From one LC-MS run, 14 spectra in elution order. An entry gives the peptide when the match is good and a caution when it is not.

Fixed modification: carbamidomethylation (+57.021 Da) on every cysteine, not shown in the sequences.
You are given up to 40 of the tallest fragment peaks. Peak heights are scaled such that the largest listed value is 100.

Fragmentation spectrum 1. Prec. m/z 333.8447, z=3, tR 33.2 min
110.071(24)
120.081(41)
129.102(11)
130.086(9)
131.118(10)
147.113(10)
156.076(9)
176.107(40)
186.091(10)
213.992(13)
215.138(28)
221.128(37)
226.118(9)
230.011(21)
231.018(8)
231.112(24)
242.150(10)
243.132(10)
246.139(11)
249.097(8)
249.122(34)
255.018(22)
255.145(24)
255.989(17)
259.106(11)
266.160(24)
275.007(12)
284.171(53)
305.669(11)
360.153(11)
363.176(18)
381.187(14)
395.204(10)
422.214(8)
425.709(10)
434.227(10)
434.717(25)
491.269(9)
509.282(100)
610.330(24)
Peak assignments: y_1 +K (147.113), y_2 +H (284.171), y_4 +PQ (509.282), y_4++ (255.145), y_5 +T (610.330), y_5++ (305.669), b_2 +LQ[Deamidated] (243.132), y_1-H2O (129.102), y_1-NH3 (130.086), y_2-H2O (266.160), y_3-NH3 (395.204), y_4-H2O (491.269), y_7-H2O++ (434.717), a_2 (215.138), FT-CO internal (221.128), PQ internal (226.118), FT-H2O internal (231.112), FT internal (249.122), PQH internal (363.176), H immonium (110.071), F immonium (120.081)
Candidate sequences:
1) LQ[Deamidated]FTPQHK (prob. 98%)
Error: -6.3 ppm; Bond coverage: 5 of 7; Taxon: Homo sapiens

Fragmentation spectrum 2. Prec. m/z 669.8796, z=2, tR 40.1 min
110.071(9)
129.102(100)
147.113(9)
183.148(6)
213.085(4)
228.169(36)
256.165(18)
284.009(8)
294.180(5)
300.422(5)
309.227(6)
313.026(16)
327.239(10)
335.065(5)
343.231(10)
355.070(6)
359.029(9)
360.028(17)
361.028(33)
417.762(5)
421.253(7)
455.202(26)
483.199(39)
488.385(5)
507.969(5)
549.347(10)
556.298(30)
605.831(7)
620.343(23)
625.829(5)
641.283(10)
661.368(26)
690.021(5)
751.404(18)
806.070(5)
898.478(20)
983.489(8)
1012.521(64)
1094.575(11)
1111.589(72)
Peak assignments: y_1 +K (147.113), y_2 +F (294.180), y_4 +RV (549.347), y_6 +SD (751.404), y_7 +F (898.478), y_8 +N (1012.521), y_9 +V (1111.589), y_9++ (556.298), y_10++ +K (620.343), b_2 +VK (228.169), b_3 +V (327.239), y_1-H2O (129.102), y_9-NH3 (1094.575), b_3-H2O (309.227), parent-NH3++ (661.368)
Candidate sequences:
1) VKVNFSDRVFK (prob. 99%)
Error: -0.7 ppm; Bond coverage: 8 of 10; Taxon: Homo sapiens

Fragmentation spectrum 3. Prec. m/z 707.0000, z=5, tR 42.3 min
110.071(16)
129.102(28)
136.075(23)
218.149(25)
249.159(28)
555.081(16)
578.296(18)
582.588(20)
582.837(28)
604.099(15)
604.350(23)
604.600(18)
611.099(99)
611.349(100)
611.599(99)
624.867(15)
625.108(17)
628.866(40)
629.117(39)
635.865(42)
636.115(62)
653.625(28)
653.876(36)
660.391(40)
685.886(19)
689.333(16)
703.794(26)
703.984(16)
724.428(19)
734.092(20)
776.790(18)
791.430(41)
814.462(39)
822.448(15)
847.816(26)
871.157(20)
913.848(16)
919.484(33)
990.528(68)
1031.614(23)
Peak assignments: y_2 +AK (218.149), y_6 (660.391), y_7 +M (791.430), y_8 +Q (919.484), y_9 +A (990.528), b_17++ (1031.614), b_20+++ +HQN (814.462), b_22+++ +VA (871.157), b_23+++ +Q (913.848), y_1-H2O (129.102), a_2 (249.159), H immonium (110.071), Y immonium (136.075)
Candidate sequences:
1) YLKKYKNKQITARILEAHQNVAQMSLIEAK with an M+1 precursor (prob. 60%)

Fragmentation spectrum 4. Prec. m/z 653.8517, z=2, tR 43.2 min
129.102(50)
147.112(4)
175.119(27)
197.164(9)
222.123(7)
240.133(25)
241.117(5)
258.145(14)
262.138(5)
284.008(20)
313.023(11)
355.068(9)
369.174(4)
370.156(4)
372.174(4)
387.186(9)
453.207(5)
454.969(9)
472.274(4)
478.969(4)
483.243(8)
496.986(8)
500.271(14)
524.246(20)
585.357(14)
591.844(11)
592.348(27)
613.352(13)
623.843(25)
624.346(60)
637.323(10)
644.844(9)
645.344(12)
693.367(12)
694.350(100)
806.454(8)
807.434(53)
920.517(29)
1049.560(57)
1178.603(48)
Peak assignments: y_1 +R (175.119), y_3 +YN[Deamidated] (453.207), y_4 +A (524.246), y_5 +I (637.323), y_6 +G (694.350), y_7 +I (807.434), y_8 +L (920.517), y_9 +E (1049.560), y_10 +E (1178.603), b_2 +KE (258.145), b_3 +E (387.186), b_4 +L (500.271), b_5 +I (613.352), b_2-H2O (240.133), b_2-NH3 (241.117), b_3-H2O (369.174), b_3-NH3 (370.156), b_4-NH3 (483.243), a_4 (472.274), a_5 (585.357), parent-H2O++ (644.844), parent-NH3++ (645.344), EEL internal (372.174)
Candidate sequences:
1) KEELIGIAYN[Deamidated]R (prob. 99%)
Error: -3.1 ppm; Bond coverage: 9 of 10; Taxon: Homo sapiens

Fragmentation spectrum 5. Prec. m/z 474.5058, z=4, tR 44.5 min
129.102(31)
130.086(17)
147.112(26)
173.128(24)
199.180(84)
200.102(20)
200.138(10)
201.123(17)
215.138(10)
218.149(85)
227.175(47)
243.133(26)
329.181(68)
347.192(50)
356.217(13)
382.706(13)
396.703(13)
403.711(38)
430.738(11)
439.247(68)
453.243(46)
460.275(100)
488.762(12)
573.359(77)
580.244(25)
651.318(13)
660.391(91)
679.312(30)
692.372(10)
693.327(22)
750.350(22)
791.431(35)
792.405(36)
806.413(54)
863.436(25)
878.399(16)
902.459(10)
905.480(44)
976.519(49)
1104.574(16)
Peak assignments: y_1 +K (147.112), y_2 +A (218.149), y_3 +E (347.192), y_4 +I (460.275), y_5 +L (573.359), y_6 +S (660.391), y_7 +M (791.431), b_2 +IL (227.175), b_3 +E (356.217), b_6 +AHQ (692.372), b_7 +N (806.413), b_7++ (403.711), b_8 +V (905.480), b_8++ (453.243), b_9 +A (976.519), b_9++ (488.762), b_10 +Q (1104.574), y_1-H2O (129.102), y_1-NH3 (130.086), y_2-H2O (200.138), y_2-NH3 (201.123), y_3-H2O (329.181), y_8-NH3 (902.459), a_2 (199.180), AQ internal (200.102), LE-CO internal (215.138), LE internal (243.133)
Candidate sequences:
1) ILEAHQNVAQMSLIEAK (prob. 99%)
Error: -2.2 ppm; Bond coverage: 13 of 16; Taxon: Homo sapiens

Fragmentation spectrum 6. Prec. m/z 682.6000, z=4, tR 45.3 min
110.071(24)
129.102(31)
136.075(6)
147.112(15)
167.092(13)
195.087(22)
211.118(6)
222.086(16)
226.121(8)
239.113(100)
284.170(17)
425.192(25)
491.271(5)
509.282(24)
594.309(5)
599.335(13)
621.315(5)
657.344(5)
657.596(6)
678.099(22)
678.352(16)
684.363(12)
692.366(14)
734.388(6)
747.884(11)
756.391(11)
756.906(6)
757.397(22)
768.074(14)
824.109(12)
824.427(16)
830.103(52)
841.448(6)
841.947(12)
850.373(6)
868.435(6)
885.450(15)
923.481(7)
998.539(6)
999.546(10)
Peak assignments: y_1 +K (147.112), y_2 +H (284.170), y_4 +PQ (509.282), y_6 +FT (757.397), y_7 +Q (885.450), y_8 +L (998.539), y_10++ +AK (599.335), y_12++ +AD (692.366), y_13++ +Q[Deamidated] (756.906), y_15++ +GI (841.947), y_16++ +Y (923.481), b_2 +TH (239.113), b_3 +W (425.192), y_1-H2O (129.102), y_4-H2O (491.271), y_7-NH3 (868.435), y_13-H2O++ (747.884), b_5-H2O (621.315), a_2 (211.118), parent-H2O++++ (678.099), parent-NH3++++ (678.352), H immonium (110.071), Y immonium (136.075)
Candidate sequences:
1) THWTLDKYGIQ[Deamidated]ADAKLQFTPQHK (prob. 98%)
Error: -3.9 ppm; Bond coverage: 13 of 22; Taxon: Homo sapiens

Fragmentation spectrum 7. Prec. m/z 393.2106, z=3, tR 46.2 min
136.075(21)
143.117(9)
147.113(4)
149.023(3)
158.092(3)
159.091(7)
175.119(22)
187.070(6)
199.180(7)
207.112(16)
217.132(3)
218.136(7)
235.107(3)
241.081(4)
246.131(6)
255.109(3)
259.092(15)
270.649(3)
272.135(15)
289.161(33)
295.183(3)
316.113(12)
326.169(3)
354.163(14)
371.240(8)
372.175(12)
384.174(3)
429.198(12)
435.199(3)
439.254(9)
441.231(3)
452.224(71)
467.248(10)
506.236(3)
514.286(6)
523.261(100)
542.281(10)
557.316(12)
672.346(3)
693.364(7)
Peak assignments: y_1 +R (175.119), y_2 +N (289.161), y_3 +Y (452.224), y_4 +A (523.261), y_6 +GI (693.364), b_2 +EE (259.092), b_3 +L (372.175), b_5 +IG (542.281), y_1-NH3 (158.092), y_2-NH3 (272.135), y_3-NH3 (435.199), y_4-NH3 (506.236), b_2-H2O (241.081), b_3-H2O (354.163), b_4-H2O (467.248), a_5 (514.286), AY-CO internal (207.112), AY internal (235.107), Y immonium (136.075)
Candidate sequences:
1) EELIGIAYNR (prob. 99%)
Error: -3.3 ppm; Bond coverage: 8 of 9; Taxon: Homo sapiens

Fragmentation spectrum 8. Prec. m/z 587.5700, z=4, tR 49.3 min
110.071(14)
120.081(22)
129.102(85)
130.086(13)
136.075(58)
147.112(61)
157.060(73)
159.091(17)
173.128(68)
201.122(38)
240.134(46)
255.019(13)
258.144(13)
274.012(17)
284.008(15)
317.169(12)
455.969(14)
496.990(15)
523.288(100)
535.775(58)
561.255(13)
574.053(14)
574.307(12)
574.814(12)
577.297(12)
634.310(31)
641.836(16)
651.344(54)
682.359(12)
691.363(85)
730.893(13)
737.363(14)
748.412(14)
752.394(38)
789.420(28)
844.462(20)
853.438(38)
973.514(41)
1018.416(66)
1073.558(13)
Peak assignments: y_1 +K (147.112), y_5 (523.288), y_6 +Q (651.344), y_7 +T (752.394), y_8 +T (853.438), b_2 +EK (258.144), b_5 +TSD (561.255), b_12++ (641.836), b_13++ +V (691.363), y_1-H2O (129.102), y_1-NH3 (130.086), y_6-NH3 (634.310), b_2-H2O (240.134), b_13-H2O++ (682.359), b_15-H2O++ (789.420), IS-CO internal (173.128), IS internal (201.122), H immonium (110.071), Y immonium (136.075)
Candidate sequences:
1) EKTSDISTLGHLVITTQGGYVK (prob. 90%)
Error: +3.3 ppm; Bond coverage: 9 of 21; Taxon: Homo sapiens

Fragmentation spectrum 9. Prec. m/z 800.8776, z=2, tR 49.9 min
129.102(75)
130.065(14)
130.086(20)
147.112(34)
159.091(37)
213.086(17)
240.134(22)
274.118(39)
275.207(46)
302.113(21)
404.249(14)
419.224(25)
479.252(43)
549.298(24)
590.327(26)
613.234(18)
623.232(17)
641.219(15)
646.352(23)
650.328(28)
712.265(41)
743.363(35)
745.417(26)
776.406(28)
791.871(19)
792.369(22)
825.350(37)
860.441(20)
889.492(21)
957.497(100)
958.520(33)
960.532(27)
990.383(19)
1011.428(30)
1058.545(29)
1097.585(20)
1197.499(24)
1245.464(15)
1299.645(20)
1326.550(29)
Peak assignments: y_1 +K (147.112), y_2 +K (275.207), y_3 +E (404.249), y_4 +W (590.327), y_5 +W (776.406), y_6 +L (889.492), y_7 +A (960.532), y_8 +H (1097.585), y_8++ (549.298), y_10 +SD (1299.645), y_10++ (650.328), y_11++ +W (743.363), b_2 +DW (302.113), b_6 (712.265), b_7 +L (825.350), b_8 +W (1011.428), b_9 +W (1197.499), b_10 +E (1326.550), y_1-H2O (129.102), y_1-NH3 (130.086), a_2 (274.118), parent-H2O++ (791.871), parent-NH3++ (792.369), W immonium (159.091)
Candidate sequences:
1) DWSDHALWWEKK (prob. 99%)
Error: -4.0 ppm; Bond coverage: 10 of 11; Taxon: Homo sapiens

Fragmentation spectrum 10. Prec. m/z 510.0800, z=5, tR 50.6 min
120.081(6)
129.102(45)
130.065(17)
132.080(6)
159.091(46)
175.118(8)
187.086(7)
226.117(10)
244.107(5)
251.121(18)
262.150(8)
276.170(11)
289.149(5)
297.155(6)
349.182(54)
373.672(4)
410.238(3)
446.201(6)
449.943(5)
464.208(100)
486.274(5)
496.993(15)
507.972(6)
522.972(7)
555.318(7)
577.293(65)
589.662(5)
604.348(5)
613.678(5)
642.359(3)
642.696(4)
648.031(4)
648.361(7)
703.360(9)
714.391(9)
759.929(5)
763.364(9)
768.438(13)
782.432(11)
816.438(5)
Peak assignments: y_1 +R (175.118), y_2 +S (262.150), y_3 +S (349.182), y_4 +D (464.208), y_5 +L (577.293), y_5++ (289.149), y_6 +W (763.364), b_6 (703.360), b_7 +L (816.438), y_4-H2O (446.201), y_6-NH3++ (373.672), a_2 (251.121), PQ internal (226.117), GW internal (244.107), FK internal (276.170), PQA internal (297.155), PQAL internal (410.238), F immonium (120.081), W immonium (159.091)
Candidate sequences:
1) MFKPQALLDKAKINQGWLDSSR (prob. 90%)
Error: +6.3 ppm; Bond coverage: 8 of 21; Taxon: Homo sapiens

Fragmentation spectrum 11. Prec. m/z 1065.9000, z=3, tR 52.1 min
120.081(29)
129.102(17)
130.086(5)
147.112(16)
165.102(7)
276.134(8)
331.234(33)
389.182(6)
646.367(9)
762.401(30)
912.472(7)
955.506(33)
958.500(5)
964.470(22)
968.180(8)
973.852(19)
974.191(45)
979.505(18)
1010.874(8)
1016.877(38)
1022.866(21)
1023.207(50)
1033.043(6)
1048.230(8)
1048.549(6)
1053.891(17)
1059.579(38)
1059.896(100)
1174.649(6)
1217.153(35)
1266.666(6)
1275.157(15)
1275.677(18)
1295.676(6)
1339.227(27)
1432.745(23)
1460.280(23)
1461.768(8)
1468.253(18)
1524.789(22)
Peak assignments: y_1 +K (147.112), y_3 +AI (331.234), y_8 (762.401), y_16++ (912.472), y_19++ +GIA (1033.043), y_23++ (1275.157), y_24++ +K (1339.227), y_27++ +GGK (1460.280), b_2 +FQ (276.134), b_6 (646.367), b_21++ (1217.153), b_26++ (1432.745), b_27++ +A (1468.253), b_28++ +I (1524.789), y_1-H2O (129.102), y_1-NH3 (130.086), y_23-NH3++ (1266.666), parent-H2O+++ (1059.579), parent-NH3+++ (1059.896), F immonium (120.081)
Candidate sequences:
1) FQGGKKEELIGIAYNRLIRMDASTGDAIK with an M+1 precursor (prob. 90%)
Bond coverage: 9 of 28; Taxon: Homo sapiens

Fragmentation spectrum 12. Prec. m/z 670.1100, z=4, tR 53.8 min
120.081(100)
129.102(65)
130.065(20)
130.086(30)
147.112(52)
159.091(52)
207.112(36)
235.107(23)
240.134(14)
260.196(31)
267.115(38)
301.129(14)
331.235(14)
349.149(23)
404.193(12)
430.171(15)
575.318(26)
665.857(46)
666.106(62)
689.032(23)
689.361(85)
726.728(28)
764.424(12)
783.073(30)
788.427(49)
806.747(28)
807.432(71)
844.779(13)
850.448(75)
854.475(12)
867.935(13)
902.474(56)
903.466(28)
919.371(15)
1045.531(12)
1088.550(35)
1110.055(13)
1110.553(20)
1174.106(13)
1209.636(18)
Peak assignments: y_1 +K (147.112), y_2 +I (260.196), y_3 +A (331.235), y_19+++ (689.032), y_20+++ +I (726.728), y_21+++ +L (764.424), y_22+++ +E (807.432), y_23+++ +E (850.448), b_21++ (1174.106), b_21+++ (783.073), b_22++ +A (1209.636), b_22+++ (806.747), y_1-H2O (129.102), y_1-NH3 (130.086), y_16-H2O++ (903.466), b_2-H2O (240.134), parent-NH3++++ (665.857), AYN internal (349.149), parent-NH3++++ iso1 (666.106)
Candidate sequences:
1) KEELIGIAYNRLIRMDASTGDAIK (prob. 90%)
Error: -6.0 ppm; Bond coverage: 8 of 23; Taxon: Homo sapiens

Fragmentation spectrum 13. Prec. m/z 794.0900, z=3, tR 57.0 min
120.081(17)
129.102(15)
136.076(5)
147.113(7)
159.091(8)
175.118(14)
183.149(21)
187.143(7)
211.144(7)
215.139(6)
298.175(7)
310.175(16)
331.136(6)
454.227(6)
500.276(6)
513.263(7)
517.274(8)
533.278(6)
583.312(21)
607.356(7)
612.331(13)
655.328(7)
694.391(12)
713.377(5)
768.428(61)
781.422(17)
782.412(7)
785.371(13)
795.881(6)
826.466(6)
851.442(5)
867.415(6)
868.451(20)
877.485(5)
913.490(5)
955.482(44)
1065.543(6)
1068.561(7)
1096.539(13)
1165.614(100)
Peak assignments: y_1 +R (175.118), y_5 (607.356), y_6 +S (694.391), y_7 +S (781.422), y_8 +S (868.451), y_9 +S (955.482), y_10 +L (1068.561), y_11 +P (1165.614), y_11++ (583.312), b_5 (513.263), b_6 +V (612.331), b_7 +T (713.377), b_8 +L (826.466), b_9 +S (913.490), LP-CO internal (183.149), TL-CO internal (187.143), LP internal (211.144), TL internal (215.139), SLP internal (298.175), F immonium (120.081)
Candidate sequences:
1) LAQEAVTLSTSLPLSSSSSVFVR with an M+1 precursor (prob. 90%)
Bond coverage: 13 of 22; Taxon: Homo sapiens

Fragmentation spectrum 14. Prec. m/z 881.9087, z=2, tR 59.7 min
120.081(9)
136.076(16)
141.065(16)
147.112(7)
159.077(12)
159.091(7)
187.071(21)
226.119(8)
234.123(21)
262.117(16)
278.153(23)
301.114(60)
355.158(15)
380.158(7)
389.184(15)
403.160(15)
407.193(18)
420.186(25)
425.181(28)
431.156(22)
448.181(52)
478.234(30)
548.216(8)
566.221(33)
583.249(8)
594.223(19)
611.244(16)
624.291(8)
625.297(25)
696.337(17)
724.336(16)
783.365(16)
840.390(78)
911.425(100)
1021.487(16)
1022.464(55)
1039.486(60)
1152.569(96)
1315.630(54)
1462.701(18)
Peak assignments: y_1 +K (147.112), y_2 +M (278.153), y_3 +E (407.193), y_4 +A (478.234), y_5 +F (625.297), y_6 +A (696.337), y_7 +S (783.365), y_8 +G (840.390), y_9 +A (911.425), y_10 +Q (1039.486), y_11 +L (1152.569), y_12 +Y (1315.630), y_13 +F (1462.701), b_2 +N[Deamidated]A (187.071), b_3 +N (301.114), b_4 +F (448.181), b_5 +Y (611.244), y_3-H2O (389.184), y_10-NH3 (1022.464), b_4-NH3 (431.156), b_5-NH3 (594.223), a_2 (159.077), a_4 (420.186), a_5 (583.249), NF-CO internal (234.123), NF internal (262.117), NFY internal (425.181), F immonium (120.081), Y immonium (136.076)
Candidate sequences:
1) N[Deamidated]ANFYLQAGSAFAEMK (prob. 95%)
Error: -0.2 ppm; Bond coverage: 14 of 15; Taxon: Homo sapiens

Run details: The origin of the sample is Homo sapiens. Cleavage enzyme: trypsin. MS2 fragmentation method: HCD.